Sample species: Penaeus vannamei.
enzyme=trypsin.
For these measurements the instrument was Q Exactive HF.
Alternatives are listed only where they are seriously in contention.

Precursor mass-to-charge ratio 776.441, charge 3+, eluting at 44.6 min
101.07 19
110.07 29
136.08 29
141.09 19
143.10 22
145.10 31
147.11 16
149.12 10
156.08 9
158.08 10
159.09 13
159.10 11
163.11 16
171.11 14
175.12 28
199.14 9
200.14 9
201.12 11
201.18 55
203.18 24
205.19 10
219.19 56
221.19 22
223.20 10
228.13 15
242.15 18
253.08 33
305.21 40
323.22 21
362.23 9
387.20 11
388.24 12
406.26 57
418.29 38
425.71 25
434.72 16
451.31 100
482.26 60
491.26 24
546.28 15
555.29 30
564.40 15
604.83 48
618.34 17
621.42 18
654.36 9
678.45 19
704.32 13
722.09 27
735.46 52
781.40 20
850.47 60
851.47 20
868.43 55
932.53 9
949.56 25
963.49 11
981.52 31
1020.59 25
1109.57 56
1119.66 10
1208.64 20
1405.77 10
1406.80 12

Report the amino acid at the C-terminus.
Lysine, written K.

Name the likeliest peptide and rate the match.
(itraq8)-TPDYSIQVVAVDGGGLK(itraq8)
Confidence: 0.99

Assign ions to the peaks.
101.07 (Q immonium) | 136.08 (Y immonium) | 228.13 (internal GGL) | 406.26 (b1) | 451.31 (y1) | 564.40 (y2) | 618.34 (b3) | 621.42 (y3) | 678.45 (y4) | 704.32 (internal PDYSIQ) | 735.46 (y5) | 781.40 (b4) | 868.43 (b5) | 932.53 (y7-NH3) | 949.56 (y7) | 981.52 (b6) | 1020.59 (y8) | 1109.57 (b7) | 1119.66 (y9) | 1208.64 (b8)

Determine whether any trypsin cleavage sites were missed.
Missed cleavages: none.

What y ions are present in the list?
y1, y2, y3, y4, y5, y7, y8 and y9.

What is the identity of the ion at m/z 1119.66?
m/z 1119.66 is y9: the last 9 residues (VAVDGGGLK), charge 1+.